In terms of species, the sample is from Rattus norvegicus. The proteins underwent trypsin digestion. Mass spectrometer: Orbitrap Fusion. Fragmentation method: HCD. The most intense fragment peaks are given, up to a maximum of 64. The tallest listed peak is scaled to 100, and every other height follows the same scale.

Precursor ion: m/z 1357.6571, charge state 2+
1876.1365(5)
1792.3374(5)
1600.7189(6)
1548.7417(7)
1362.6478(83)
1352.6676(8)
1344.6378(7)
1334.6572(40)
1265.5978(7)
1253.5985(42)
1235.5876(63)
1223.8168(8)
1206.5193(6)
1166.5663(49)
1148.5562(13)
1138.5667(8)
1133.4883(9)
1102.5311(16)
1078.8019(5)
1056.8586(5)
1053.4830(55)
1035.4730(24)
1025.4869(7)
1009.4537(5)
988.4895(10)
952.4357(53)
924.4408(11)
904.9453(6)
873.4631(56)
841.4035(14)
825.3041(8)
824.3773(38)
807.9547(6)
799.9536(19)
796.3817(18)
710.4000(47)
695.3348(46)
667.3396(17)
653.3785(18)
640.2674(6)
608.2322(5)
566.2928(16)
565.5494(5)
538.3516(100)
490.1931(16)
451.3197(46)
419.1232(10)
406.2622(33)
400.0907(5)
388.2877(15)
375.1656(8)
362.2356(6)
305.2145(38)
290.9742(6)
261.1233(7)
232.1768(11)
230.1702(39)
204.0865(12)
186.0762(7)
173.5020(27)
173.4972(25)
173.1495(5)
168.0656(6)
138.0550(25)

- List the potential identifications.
  * (tmtpro)-TC(cam)EEQTLSVPYNDYGDSK(tmtpro)	99%

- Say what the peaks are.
  538.3516	y2
1362.6478	y9
1235.5876	b8-H2O
873.4631	y5
1053.4830	b6
952.4357	b5
1166.5663	b7
710.4000	y4
695.3348	b3
451.3197	y1
1253.5985	b8
1334.6572	b9-H2O
824.3773	b4
305.2145	intact tag
406.2622	b1
1035.4730	b6-H2O
653.3785	y3
796.3817	a4
667.3396	a3
566.2928	b2
490.1931	PYND internal
1102.5311	y7
1148.5562	b7-H2O
924.4408	a5
988.4895	y6
419.1232	C(cam)EE internal
1138.5667	a7
1352.6676	b9
375.1656	PYN internal
261.1233	PY internal
1548.7417	y11
1025.4869	a6
1344.6378	y9-H2O
1265.5978	y8

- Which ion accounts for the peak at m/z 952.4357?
  The peak at m/z 952.4357 is b5: the first 5 residues (TCEEQ), charge 1+.